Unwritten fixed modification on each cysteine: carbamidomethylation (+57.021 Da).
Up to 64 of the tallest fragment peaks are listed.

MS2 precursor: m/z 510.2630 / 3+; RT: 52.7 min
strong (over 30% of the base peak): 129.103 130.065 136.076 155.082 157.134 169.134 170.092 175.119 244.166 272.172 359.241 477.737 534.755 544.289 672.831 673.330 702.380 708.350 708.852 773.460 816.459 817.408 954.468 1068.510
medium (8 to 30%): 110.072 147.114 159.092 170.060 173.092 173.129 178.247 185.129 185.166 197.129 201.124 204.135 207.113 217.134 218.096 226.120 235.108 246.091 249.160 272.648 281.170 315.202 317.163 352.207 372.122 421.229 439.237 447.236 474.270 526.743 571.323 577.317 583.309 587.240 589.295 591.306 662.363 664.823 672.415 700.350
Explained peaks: y(1) (175.119); y(3) (359.241); y(4) (474.270); y(5) (589.295); y(6) (702.380); y(7) (817.408); y(8) (954.468); y(8) 2+ (477.737); y(9) (1068.510); y(9) 2+ (534.755); y(10) 2+ (591.306); y(11) 2+ (672.831); y(12) 2+ (708.350); b(2) (185.129); a(2) (157.134); imm H (110.072); imm Y (136.076); y(11) 2+ 13C (673.330); y(12) 2+ 13C (708.852)
Peptide matches: {"IAYINHDIDDAIR": "99%"}
Calculated monoisotopic mass: 1527.7682 Da
Share of listed intensity explained: 42%
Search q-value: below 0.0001
Observed mass: 1527.767 Da

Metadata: The sample was obtained from Moorella thermoacetica ATCC 39073. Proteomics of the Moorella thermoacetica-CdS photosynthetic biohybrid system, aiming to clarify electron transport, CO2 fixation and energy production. The sample: strain: ATCC 39073. Digestion enzyme: trypsin. The spectra come from Orbitrap Fusion Lumos, and fragmentation was by HCD.